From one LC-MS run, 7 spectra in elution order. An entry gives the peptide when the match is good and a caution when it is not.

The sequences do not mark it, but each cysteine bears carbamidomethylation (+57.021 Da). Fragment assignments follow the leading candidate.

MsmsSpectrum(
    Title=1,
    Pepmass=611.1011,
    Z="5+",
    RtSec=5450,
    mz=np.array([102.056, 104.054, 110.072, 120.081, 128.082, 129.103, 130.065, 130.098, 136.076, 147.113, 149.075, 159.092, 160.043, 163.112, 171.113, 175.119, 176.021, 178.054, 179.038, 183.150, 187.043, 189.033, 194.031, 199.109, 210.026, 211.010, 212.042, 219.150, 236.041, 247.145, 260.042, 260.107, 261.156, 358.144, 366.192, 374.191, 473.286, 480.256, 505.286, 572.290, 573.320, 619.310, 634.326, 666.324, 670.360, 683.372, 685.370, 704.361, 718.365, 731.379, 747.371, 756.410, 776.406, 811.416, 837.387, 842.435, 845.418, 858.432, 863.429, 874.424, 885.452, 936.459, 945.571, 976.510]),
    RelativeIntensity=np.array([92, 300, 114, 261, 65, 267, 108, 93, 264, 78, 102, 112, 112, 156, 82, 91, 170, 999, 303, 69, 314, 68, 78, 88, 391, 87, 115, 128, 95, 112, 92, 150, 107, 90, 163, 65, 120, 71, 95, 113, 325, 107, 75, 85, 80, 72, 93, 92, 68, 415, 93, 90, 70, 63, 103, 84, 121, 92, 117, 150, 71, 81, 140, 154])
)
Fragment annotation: nothing assigned
Call: not identified

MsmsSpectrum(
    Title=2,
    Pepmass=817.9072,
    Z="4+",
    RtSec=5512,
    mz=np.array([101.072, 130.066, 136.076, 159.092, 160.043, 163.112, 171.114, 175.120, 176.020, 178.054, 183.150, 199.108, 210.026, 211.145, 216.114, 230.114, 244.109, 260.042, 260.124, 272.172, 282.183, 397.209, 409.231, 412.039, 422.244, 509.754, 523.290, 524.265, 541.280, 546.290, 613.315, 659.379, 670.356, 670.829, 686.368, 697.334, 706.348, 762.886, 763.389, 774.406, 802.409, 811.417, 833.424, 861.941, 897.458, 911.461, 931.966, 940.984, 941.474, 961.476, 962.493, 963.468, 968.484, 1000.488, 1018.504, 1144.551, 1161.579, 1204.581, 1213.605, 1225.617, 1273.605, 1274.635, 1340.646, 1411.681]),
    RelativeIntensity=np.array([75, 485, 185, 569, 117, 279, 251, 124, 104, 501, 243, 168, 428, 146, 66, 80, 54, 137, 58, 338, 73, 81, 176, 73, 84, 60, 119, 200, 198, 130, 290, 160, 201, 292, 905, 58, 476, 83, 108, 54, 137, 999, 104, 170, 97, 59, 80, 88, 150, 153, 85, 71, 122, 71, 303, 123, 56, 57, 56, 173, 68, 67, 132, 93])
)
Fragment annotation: 159.09 Imm-W, 175.12 y1, 397.21 b4-18, 509.75 y11^2, 811.42 b8, 833.42 y8, 961.48 y10, 1000.49 y11-18, 1018.50 y11, 1273.61 y13-18
Call: DSVLEPGLASSPGVAPAGGSGGLWSGAGLCSGLGAR with an M+1 precursor
Confidence: tentative

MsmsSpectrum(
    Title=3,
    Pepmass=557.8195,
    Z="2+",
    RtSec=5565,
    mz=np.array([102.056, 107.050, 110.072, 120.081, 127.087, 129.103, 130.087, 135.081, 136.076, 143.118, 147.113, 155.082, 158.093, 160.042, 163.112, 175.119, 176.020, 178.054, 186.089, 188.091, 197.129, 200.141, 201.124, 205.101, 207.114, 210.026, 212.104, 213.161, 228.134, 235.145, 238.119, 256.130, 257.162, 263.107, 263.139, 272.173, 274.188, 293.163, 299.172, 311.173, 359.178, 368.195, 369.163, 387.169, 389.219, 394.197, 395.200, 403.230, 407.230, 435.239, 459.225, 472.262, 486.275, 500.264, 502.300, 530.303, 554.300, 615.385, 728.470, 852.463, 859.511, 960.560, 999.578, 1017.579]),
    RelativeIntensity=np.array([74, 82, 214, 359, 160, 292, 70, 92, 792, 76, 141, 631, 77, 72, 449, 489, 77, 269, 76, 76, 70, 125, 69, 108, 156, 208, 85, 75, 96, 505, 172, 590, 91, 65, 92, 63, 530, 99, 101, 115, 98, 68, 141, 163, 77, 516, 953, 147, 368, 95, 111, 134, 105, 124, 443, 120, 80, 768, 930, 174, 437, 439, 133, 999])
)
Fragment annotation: 102.06 Imm-E, 127.09 a2, 155.08 b2, 158.09 y1-17, 175.12 y1, 213.16 internal-LV, 228.13 a3, 238.12 b3-18, 256.13 b3, 257.16 y2-17, 274.19 y2, 359.18 a4, 369.16 b4-18, 387.17 b4, 403.23 y3, 502.30 y4, 615.39 y5, 728.47 y6, 859.51 y7, 960.56 y8, 999.58 y9-18, 1017.58 y9
Call: PGTMLLVEVR
Confidence: confident
Modified residues: none
Formula: C49H87N13O14S
Calculated mass: 1113.6216 Da
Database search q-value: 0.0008

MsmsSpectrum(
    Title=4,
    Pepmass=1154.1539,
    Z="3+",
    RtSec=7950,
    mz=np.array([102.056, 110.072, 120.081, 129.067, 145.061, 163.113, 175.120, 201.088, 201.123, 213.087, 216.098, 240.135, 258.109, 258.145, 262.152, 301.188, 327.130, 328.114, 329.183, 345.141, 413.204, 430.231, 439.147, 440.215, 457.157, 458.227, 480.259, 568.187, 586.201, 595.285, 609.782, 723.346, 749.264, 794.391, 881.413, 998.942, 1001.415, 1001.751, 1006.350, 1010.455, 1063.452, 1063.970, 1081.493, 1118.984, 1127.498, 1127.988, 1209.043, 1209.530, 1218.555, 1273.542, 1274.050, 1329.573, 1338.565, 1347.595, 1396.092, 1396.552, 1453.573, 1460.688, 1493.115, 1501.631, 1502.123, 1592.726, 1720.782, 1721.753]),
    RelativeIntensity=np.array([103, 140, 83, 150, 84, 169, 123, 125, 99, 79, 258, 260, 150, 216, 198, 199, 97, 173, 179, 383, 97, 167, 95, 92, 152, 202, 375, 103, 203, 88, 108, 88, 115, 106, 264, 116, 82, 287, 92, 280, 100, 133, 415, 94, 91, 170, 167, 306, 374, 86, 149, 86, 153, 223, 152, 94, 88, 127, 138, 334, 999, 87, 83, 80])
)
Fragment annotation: 102.06 Imm-E, 110.07 Imm-H, 120.08 Imm-F, 129.07 internal-GA, 145.06 internal-SG, 175.12 y1, 201.09 internal-AE, 201.12 b2, 213.09 internal-PD, 216.10 internal-SGA, 240.14 b3-18, 258.11 internal-GAE, 258.15 b3, 262.15 y2, 301.19 a4, 328.11 internal-PDD, 329.18 b4, 345.14 internal-SGAE, 430.23 a5, 440.22 b5-18, 457.16 internal-EPDD, 458.23 b5, 480.26 y4, 586.20 internal-PDDEE, 595.29 y5, 609.78 y11^2, 723.35 y6, 749.26 internal-PDDEEY, 794.39 y7, 881.41 y8, 998.94 y17^2, 1010.46 y9, 1063.45 y18^2, 1081.49 y10, 1118.98 y19-18^2, 1127.99 y19^2, 1209.53 y20^2, 1218.56 y11, 1274.05 y21^2, 1329.57 y12-18, 1338.57 y22^2, 1347.60 y12, 1396.09 y23^2, 1453.57 y24^2, 1460.69 y13, 1493.12 y25-18^2, 1502.12 y25^2, 1720.78 y15
Call: LSGAEPDDEEYQ(+0.98)EFEEMLEHAESAQDFASR
Confidence: leaning
Could also be: LSGAEPDDEEYQEFEEMLEHAESAQDFASR with an M+1 precursor - doubtful
The 1 Da shift has two readings: isotope or deamidation.

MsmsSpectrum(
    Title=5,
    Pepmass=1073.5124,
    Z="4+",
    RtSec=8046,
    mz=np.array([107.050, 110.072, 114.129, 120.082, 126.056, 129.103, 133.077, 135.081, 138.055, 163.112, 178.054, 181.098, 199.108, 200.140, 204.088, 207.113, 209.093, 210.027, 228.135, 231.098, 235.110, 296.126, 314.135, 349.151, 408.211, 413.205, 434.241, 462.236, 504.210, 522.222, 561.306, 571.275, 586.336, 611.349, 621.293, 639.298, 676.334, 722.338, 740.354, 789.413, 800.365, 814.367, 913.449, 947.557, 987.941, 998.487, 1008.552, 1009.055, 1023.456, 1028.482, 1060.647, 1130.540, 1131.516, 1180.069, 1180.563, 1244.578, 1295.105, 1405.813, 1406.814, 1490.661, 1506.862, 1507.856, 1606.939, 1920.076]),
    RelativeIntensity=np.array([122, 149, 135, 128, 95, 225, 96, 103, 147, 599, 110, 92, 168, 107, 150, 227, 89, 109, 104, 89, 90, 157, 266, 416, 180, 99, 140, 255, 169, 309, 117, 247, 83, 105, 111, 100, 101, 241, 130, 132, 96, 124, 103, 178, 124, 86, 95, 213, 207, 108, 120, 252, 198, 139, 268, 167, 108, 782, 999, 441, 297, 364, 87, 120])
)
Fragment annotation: 110.07 Imm-H, 120.08 Imm-F, 129.10 y1-18, 207.11 a2, 235.11 b2, 349.15 b3, 408.21 y4, 434.24 a4, 462.24 b4, 561.31 b5, 571.28 y5, 676.33 b6, 789.41 b7, 814.37 y14^2, 987.94 y17^2, 1023.46 y18^2, 1130.54 y20^2, 1180.07 y21^2, 1180.56 y21^2 iso1, 1244.58 y22^2, 1295.11 y23^2, 1490.66 y13
Call: SFNIVDIKPANMEELTEVITAAEFHPNSCNTFVYSSSK with an M+1 precursor
Confidence: tentative
Could also be: SFNIVDIKPAN(+0.98)MEELTEVITAAEFHPNSCNTFVYSSSK - doubtful
The 1 Da shift has two readings: isotope or deamidation.

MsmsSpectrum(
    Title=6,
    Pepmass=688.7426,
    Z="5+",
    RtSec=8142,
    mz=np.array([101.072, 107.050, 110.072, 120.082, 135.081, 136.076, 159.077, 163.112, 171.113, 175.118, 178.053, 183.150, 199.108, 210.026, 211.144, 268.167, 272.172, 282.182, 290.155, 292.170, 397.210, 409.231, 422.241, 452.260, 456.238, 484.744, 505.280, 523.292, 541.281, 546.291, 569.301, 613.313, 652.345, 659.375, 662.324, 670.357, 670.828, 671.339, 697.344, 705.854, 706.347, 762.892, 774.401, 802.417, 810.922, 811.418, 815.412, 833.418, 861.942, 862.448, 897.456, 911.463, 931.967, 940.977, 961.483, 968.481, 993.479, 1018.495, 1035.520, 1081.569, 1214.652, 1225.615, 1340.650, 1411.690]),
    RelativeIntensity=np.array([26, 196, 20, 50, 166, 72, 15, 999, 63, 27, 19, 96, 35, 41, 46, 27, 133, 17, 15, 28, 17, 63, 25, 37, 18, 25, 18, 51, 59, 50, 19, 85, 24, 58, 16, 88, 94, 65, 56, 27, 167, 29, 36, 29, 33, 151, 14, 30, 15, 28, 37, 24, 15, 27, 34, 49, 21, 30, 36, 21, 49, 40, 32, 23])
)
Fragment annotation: nothing assigned
Call: no peptide assigned

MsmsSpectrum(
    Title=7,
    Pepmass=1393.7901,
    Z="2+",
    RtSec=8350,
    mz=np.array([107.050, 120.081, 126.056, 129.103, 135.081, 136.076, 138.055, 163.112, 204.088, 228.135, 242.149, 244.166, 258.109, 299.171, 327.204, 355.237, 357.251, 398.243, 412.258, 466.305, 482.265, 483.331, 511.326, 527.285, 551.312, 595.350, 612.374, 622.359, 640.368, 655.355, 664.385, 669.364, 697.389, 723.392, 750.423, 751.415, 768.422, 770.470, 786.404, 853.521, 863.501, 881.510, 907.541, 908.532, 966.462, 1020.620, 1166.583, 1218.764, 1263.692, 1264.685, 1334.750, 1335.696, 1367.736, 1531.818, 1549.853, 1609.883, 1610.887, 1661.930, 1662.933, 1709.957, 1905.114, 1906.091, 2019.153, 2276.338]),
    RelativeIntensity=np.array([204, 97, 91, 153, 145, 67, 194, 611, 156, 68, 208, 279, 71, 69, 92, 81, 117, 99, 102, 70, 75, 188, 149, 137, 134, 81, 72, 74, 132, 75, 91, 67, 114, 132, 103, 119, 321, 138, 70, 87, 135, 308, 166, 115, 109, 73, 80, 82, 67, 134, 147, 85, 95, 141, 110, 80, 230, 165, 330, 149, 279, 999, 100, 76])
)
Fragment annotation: nothing assigned
Call: no confident match

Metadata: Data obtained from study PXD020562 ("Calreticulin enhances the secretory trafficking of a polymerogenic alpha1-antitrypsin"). Organism(s): Homo sapiens. Experimental condition: strain: Huh7.5; material: hepatoma cells; treatment: transfected with eYFP-ATZ; extract: GFP-Trap pull-down of eYFP-ATZ. The digestion used trypsin. Spectra were acquired by HCD fragmentation.